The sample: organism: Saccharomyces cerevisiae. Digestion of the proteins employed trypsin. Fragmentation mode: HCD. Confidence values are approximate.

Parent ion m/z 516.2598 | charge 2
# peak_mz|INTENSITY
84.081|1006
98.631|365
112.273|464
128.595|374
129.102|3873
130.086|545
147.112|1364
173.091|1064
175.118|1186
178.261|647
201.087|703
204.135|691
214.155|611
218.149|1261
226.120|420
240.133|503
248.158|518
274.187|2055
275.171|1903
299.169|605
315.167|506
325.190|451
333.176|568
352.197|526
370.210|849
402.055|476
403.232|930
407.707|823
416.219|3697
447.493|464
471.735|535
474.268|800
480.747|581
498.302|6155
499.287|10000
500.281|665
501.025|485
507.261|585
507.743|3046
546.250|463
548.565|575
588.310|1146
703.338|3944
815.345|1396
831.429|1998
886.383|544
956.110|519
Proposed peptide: AEKDNAEVR
Estimated confidence: 99%
Modified residues: none | Theoretical neutral mass: 1030.5043 Da | Error: +0.7 ppm | Share of listed intensity explained: 36% | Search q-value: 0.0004
Annotation: 175.118: y1 | 274.187: y2 | 403.232: y3 | 474.268: y4 | 588.310: y5 | 703.338: y6 | 831.429: y7 | 416.219: y7++ | 201.087: b2 | 407.707: y7-NH3++ | 471.735: y8-H2O++ | 173.091: a2 | 507.743: precursor-NH3++ | 84.081: immonium K-NH3